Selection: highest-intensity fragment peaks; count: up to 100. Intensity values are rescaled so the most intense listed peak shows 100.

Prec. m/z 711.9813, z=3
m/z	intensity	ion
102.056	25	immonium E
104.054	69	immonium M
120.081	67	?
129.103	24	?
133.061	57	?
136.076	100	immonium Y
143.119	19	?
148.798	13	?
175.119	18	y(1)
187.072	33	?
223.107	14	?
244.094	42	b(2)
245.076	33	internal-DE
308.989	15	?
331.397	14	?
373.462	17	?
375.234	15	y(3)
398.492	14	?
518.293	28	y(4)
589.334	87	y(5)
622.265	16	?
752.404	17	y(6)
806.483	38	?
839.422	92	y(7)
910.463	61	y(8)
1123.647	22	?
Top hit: DQYDEVVDEMASYAE[Methyl]SLR
Probability correct: 0.40
Other candidates: something else 0.60
Measured neutral mass: 2132.922 Da

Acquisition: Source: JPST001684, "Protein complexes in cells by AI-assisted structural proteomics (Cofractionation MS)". The material is from Bacillus subtilis subsp. subtilis str. 168. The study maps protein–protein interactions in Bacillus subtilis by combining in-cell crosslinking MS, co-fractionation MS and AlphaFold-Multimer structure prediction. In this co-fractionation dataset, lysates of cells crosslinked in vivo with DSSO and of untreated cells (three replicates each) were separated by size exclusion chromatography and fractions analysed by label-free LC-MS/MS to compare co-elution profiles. Proteolytic enzyme: trypsin. The spectra were recorded on Q Exactive.